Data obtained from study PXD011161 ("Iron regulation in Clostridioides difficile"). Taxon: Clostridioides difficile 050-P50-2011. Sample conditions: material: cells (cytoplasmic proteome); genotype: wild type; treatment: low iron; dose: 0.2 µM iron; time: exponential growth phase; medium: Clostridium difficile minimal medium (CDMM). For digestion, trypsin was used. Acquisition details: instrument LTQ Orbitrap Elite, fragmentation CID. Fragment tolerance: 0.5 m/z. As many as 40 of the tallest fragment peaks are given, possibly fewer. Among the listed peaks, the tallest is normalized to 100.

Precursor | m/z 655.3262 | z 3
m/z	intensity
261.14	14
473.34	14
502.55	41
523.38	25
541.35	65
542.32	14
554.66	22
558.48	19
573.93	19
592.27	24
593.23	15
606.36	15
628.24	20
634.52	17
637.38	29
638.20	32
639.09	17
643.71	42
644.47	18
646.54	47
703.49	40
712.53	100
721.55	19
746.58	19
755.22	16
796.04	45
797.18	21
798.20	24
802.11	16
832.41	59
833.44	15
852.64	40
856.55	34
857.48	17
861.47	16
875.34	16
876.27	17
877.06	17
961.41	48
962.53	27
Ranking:
1) LTVNISNNFEEDDVINK - 99%
Elemental formula: C84H134N22O32
Theoretical neutral mass: 1962.9535 Da
Matched intensity: 61%
Bond coverage: 10 of 16
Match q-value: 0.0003
Measured neutral mass: 1962.957 Da
Annotated peaks: 261.14 [y2]; 473.34 [y4]; 703.49 [y6]; 832.41 [y7]; 961.41 [y8]; 554.66 [y9 2+]; 712.53 [y12 2+]; 875.34 [y15 2+]; 541.35 [b5]; 628.24 [b6]; 856.55 [b8]; 502.55 [b9 2+]; 746.58 [b13 2+]; 796.04 [b14 2+]; 852.64 [b15 2+]; 523.38 [b5-H2O]; 542.32 [b5 iso1]; 833.44 [y7 iso1]; 857.48 [b8 iso1]; 962.53 [y8 iso1]